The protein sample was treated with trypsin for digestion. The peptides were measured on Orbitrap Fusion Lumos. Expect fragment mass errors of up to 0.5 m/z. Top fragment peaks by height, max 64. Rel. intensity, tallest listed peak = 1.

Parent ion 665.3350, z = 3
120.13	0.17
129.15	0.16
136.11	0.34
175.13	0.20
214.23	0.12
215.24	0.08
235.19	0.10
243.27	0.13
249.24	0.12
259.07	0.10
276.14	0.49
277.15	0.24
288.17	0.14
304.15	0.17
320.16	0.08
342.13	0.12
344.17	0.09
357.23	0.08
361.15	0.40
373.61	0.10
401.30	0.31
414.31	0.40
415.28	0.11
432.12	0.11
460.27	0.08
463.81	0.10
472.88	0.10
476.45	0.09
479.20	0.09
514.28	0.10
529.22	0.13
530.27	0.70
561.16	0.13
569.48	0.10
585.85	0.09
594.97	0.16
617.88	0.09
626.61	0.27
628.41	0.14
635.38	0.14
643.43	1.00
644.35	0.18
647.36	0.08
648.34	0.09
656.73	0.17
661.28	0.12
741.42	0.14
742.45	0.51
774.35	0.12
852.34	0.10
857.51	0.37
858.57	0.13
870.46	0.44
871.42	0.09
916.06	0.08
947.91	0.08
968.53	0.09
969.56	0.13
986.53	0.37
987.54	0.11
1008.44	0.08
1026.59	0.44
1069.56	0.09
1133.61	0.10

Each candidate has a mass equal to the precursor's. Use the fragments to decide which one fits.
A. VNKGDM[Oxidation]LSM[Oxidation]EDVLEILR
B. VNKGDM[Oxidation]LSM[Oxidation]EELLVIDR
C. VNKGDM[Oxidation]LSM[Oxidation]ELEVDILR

Answer: A (VNKGDM[Oxidation]LSM[Oxidation]EDVLEILR). Matched ions (b and y): 18 for A, 12 for B and 15 for C.

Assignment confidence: 99%
Peak identities: 175.13 -> y1, 214.23 -> b2, 288.17 -> y2, 342.13 -> b3, 401.30 -> y3, 514.28 -> b5, 530.27 -> y4, 569.48 -> b10^2, 617.88 -> b11-18^2, 643.43 -> y5, 644.35 -> y5 isotope, 661.28 -> b6, 742.45 -> y6, 774.35 -> b7, 857.51 -> y7, 858.57 -> y7 isotope, 947.91 -> y16^2, 968.53 -> y8-18, 969.56 -> y8-17, 986.53 -> y8, 987.54 -> y8 isotope, 1008.44 -> b9, 1133.61 -> y9